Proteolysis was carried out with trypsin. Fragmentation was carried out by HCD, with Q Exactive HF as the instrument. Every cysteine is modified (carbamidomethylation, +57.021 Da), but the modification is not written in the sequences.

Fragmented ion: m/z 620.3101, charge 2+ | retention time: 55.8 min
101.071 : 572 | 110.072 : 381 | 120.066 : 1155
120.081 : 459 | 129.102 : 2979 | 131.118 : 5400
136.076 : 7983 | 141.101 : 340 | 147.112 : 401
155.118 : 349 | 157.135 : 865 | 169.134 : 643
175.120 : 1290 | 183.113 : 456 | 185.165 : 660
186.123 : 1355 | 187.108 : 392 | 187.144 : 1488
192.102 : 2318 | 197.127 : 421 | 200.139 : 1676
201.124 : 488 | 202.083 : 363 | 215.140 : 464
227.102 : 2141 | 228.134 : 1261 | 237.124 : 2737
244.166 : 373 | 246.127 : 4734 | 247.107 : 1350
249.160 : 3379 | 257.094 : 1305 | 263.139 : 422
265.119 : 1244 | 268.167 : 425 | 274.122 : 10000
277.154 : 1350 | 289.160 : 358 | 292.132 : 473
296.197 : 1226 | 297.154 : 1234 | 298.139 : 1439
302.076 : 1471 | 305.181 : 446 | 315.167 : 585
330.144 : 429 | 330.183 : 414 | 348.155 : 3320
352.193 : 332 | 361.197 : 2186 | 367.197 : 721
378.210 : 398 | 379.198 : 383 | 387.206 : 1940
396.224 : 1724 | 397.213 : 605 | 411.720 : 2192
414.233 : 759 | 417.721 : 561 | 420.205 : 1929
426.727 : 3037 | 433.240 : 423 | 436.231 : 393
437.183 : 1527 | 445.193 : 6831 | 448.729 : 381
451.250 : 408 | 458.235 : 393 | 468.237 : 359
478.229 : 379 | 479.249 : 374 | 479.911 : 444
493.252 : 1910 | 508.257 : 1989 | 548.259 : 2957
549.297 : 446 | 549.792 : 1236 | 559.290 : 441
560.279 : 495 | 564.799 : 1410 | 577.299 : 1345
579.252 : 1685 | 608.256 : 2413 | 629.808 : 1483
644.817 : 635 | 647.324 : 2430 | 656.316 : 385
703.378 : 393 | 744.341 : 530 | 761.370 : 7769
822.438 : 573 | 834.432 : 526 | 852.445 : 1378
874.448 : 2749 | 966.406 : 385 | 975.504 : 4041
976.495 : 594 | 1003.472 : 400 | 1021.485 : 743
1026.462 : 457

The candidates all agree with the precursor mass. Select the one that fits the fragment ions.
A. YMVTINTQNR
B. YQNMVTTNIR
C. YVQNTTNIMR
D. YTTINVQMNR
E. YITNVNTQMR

Choice D, YTTINVQMNR.

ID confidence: 99%
Labelled peaks: 101.071 -> immonium Q, 136.076 -> immonium Y, 175.120 -> y(1), 237.124 -> a(2), 247.107 -> b(2)-H2O, 265.119 -> b(2), 289.160 -> y(2), 348.155 -> b(3)-H2O, 420.205 -> y(3), 451.250 -> a(4), 479.249 -> b(4), 548.259 -> y(4), 647.324 -> y(5), 744.341 -> y(6)-NH3, 761.370 -> y(6), 874.448 -> y(7), 975.504 -> y(8)